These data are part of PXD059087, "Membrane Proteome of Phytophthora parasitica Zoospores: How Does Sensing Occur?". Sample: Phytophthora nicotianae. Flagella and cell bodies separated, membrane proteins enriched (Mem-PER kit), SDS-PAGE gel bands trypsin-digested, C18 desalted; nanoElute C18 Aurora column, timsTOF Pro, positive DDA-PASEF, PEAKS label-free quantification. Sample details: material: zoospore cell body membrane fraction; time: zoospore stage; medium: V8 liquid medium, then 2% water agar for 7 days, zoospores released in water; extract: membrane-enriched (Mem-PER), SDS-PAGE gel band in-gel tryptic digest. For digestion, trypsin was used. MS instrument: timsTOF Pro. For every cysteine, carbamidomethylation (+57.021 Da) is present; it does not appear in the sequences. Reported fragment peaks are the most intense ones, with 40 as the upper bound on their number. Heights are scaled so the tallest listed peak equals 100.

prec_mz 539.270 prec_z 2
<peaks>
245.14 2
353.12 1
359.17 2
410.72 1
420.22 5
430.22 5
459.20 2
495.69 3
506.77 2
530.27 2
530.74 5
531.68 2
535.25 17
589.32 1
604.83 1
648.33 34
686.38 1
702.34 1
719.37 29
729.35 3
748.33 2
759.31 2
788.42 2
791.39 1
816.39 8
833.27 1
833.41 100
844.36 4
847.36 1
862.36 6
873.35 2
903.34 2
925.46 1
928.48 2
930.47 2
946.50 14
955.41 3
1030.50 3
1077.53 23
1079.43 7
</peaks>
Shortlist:
- MINALDGTSR, 0.99
PTMs: none
Monoisotopic mass: 1076.5284 Da
Observed mass: 1076.525 Da
Peak annotations: {"359.17": "b3", "420.22": "y4", "430.22": "b4", "530.27": "precursor-18(2+)", "535.25": "y5", "648.33": "y6", "702.34": "y7-17", "719.37": "y7", "816.39": "b8", "833.41": "y8", "928.48": "y9-18", "946.50": "y9", "1077.53": "precursor"}